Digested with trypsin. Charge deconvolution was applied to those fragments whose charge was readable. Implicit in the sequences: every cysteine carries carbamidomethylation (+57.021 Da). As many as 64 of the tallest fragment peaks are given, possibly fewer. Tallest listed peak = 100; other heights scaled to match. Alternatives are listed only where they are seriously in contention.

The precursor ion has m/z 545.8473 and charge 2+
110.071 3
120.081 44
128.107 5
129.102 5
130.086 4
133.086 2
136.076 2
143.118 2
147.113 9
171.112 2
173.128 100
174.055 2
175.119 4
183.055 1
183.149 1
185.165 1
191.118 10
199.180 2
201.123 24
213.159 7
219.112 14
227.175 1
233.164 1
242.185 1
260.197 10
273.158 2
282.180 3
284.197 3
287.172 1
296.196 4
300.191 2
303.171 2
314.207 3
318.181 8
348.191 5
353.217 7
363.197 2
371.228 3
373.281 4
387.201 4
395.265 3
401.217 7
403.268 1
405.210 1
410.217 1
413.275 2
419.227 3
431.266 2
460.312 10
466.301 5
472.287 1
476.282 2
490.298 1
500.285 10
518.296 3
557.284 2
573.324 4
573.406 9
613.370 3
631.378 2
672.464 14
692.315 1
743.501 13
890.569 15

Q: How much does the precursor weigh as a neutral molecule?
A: 1089.680 Da, from (m/z − 1.00728) × 2.

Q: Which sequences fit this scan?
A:
1. SIFAVLSIIK (confident)

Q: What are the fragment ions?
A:
- 120.081: imm. F
- 129.102: y(1)-H2O
- 130.086: y(1)-NH3
- 143.118: int. AV-CO
- 147.113: y(1)
- 171.112: int. AV
- 173.128: a(2)
- 185.165: int. VL-CO
- 191.118: int. FA-CO
- 199.180: int. II-CO
- 201.123: b(2)
- 213.159: int. VL
- 219.112: int. FA
- 227.175: int. II
- 242.185: y(2)-H2O
- 260.197: y(2)
- 282.180: int. VLS-H2O
- 284.197: int. AVL
- 296.196: int. LSI-H2O
- 300.191: int. VLS
- 314.207: int. LSI
- 318.181: int. FAV
- 348.191: b(3)
- 371.228: int. AVLS
- 373.281: y(3)
- 401.217: b(4)-H2O
- 413.275: int. VLSI
- 419.227: b(4)
- 431.266: int. IFAV
- 460.312: y(4)
- 490.298: a(5)
- 500.285: b(5)-H2O
- 518.296: b(5)
- 613.370: b(6)-H2O
- 631.378: b(6)
- 672.464: y(6)
- 743.501: y(7)
- 890.569: y(8)